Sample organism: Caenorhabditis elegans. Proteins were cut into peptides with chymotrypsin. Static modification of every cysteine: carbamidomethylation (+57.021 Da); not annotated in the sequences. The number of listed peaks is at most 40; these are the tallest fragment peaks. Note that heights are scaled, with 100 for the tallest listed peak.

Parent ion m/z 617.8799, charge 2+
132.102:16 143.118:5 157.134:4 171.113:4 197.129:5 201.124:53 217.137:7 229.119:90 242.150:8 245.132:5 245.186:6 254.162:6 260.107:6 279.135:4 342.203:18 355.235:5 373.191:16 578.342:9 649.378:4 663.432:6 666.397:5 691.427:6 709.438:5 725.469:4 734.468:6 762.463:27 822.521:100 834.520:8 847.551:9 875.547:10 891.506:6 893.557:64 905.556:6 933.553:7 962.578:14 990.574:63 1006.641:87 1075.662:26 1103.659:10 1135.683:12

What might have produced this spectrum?
VEIAPRPVAGLL
Probability: 99%
Other contenders: none

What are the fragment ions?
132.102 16 y(1)
143.118 5 int. VA-CO
157.134 4 ?
171.113 4 int. VA
197.129 5 int. PV
201.124 53 a(2)
217.137 7 ?
229.119 90 b(2)
242.150 8 int. AGL
245.132 5 ?
245.186 6 y(2)
254.162 6 int. PR
260.107 6 ?
279.135 4 ?
342.203 18 b(3)
355.235 5 y(4)-H2O
373.191 16 ?
578.342 9 int. PRPVAG
649.378 4 ?
663.432 6 ?
666.397 5 b(6)
691.427 6 ?
709.438 5 ?
725.469 4 y(7)
734.468 6 ?
762.463 27 ?
822.521 100 y(8)
834.520 8 ?
847.551 9 ?
875.547 10 ?
891.506 6 ?
893.557 64 y(9)
905.556 6 a(9)
933.553 7 b(9)
962.578 14 a(10)
990.574 63 b(10)
1006.641 87 y(10)
1075.662 26 a(11)
1103.659 10 b(11)
1135.683 12 y(11)

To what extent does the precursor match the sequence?
The m/z should be 617.8795 in theory, so the error is +0.6 ppm.

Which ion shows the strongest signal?
The annotation at m/z 822.521 is y(8), which stands for the last 8 residues (PRPVAGLL), charge 1+.

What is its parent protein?
Large ribosomal subunit protein eL13 (rpl-13, P91128), residues 44 to 55.

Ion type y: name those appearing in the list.
y1, y2, y7, y8, y9, y10 and y11.